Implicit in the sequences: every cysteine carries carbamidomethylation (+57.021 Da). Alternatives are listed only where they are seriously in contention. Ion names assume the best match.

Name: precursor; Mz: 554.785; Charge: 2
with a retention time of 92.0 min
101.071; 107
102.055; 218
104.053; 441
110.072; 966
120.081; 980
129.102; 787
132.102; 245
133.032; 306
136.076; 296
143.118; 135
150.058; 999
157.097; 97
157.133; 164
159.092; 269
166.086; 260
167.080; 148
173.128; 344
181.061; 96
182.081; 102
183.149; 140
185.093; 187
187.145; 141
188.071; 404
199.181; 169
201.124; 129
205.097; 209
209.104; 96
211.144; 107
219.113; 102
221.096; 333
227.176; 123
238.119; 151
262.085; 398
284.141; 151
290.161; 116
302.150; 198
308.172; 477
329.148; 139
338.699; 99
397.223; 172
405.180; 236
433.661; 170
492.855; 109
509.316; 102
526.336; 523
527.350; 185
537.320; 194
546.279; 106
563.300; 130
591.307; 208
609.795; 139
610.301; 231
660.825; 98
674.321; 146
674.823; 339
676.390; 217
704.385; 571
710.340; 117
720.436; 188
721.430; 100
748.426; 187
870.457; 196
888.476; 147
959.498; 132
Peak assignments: 150.058 (y1 +M), 221.096 (y2 +A), 405.180 (y4 +PS), 308.172 (b3 +GLH), 591.307 (b5 +PW), 704.385 (b6 +L), 888.476 (b8 +PS), 959.498 (b9 +A), 290.161 (b3-H2O), 870.457 (b8-H2O), 143.118 (a2), 676.390 (a6), 546.279 (prec-NH3++), 397.223 (internal-PWL), 104.053 (imm(M)), 110.072 (imm(H)), 159.092 (imm(W))
Matches:
* GLHPWLPSAM, 0.99
Molecular formula: C52H77N13O12S | Theoretical neutral mass: 1107.5535 Da | Explained intensity: 36% | Bonds covered: 5 of 9 | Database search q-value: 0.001 | Species: Homo sapiens | Neutral mass: 1107.555 Da | Specificity: one end was not made by the enzyme | Order taken from the database: G1-H3, P4-W5, P7-S8

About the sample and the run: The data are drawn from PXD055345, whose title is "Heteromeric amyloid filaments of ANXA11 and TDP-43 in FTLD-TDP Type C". Sample species: Homo sapiens. Sample conditions: material: prefrontal cortex, sarkosyl-insoluble filament extract; clinical group: FTLD-TDP type C; extract: sarkosyl-insoluble, chymotrypsin digest; fraction: 3. Proteins were cut into peptides with chymotrypsin. Measured on Q Exactive Plus (HCD).